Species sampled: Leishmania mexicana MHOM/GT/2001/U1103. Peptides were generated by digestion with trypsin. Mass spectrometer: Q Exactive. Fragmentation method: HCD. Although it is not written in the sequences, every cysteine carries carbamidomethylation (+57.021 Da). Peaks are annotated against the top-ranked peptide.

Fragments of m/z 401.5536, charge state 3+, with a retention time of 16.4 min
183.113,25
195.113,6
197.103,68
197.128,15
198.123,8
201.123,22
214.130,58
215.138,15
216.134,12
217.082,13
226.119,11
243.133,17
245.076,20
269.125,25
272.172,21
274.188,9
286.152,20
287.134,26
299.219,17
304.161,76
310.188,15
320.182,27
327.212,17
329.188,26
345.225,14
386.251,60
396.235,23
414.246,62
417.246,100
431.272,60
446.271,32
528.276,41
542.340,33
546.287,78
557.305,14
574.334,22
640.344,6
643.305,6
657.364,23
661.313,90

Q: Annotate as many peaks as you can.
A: 304.16 y2 | 417.25 y3 | 546.29 y4 | 661.31 y5 | 214.13 b2 | 327.21 b3 | 414.25 b4 | 542.34 b5 | 657.36 b6 | 329.19 b6^2 | 286.15 y2-H2O | 287.13 y2-NH3 | 528.28 y4-H2O | 643.31 y5-H2O | 197.10 b2-NH3 | 310.19 b3-NH3 | 396.24 b4-H2O | 640.34 b6-NH3 | 320.18 b6-H2O^2 | 299.22 a3 | 386.25 a4 | 183.11 internal-LS-H2O | 198.12 internal-SK-H2O | 201.12 internal-LS | 215.14 internal-EI-CO | 216.13 internal-SK | 217.08 internal-DE-CO | 243.13 internal-EI | 245.08 internal-DE

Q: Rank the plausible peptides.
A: GRLSKDEIER, 99%

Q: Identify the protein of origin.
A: Heat shock 70 kDa protein (LMXM_28_2770, E9B099), residues 511 to 520; number of other genes with the same peptide: 1.